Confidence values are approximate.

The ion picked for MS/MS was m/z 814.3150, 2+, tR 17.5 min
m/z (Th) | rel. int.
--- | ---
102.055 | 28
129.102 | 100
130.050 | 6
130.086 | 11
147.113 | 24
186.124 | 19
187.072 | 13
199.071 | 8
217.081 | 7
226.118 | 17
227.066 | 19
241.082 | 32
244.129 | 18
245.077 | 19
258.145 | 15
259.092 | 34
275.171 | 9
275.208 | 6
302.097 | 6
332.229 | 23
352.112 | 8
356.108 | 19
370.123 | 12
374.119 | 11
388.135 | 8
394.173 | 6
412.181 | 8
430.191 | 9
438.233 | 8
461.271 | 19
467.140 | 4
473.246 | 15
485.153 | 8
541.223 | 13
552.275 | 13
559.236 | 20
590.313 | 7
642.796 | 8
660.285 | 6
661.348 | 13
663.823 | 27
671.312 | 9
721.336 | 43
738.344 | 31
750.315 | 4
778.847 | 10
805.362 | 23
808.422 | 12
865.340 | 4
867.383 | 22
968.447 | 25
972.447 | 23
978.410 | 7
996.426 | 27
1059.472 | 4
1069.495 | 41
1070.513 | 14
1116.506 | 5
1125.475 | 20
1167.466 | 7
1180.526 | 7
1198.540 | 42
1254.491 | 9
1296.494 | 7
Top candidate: EDEEEEEGENYQK (confidence 99%)
Mods: none; Molecular formula: C65H94N16O33; Precursor error: -0.9 ppm; Bond coverage: 10 of 12; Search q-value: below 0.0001; Source protein: Secretogranin-1 (CHGB, P05060); Order not shown by the fragments: E1-D2, G8-E9
Marked peaks: 102.055 = a1; 129.102 = y1-H2O; 130.086 = y1-NH3; 147.113 = y1; 217.081 = a2; 227.066 = b2-H2O; 245.077 = b2; 258.145 = y2-NH3; 275.171 = y2; 356.108 = b3-H2O; 370.123 = internal-EEE-H2O; 374.119 = b3; 388.135 = internal-EEE; 438.233 = y3; 485.153 = b4-H2O; 552.275 = y4; 738.344 = y6; 867.383 = y7; 978.410 = y8-H2O; 996.426 = y8; 1125.475 = y9
Another precursor seems to contribute: ADDKETC[Carbamidomethyl]FAEEGKK, charge 2, m/z 814.37; its peaks: 187.072 = b2; 275.208 = y2; 302.097 = b3; 332.229 = y3; 430.191 = b4; 461.271 = y4; 559.236 = b5; 590.313 = y5; 660.285 = b6; 661.348 = y6; 808.422 = y7; 968.447 = y8; 1069.495 = y9; 1167.466 = b10; 1198.540 = y10

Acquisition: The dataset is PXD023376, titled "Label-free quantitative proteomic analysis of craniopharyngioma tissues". Sample organism: Homo sapiens. Conditions of this sample: material: tumor tissue; clinical group: adamantinomatous craniopharyngioma. Protease used: trypsin. Instrument = Q Exactive Plus; fragmentation = HCD.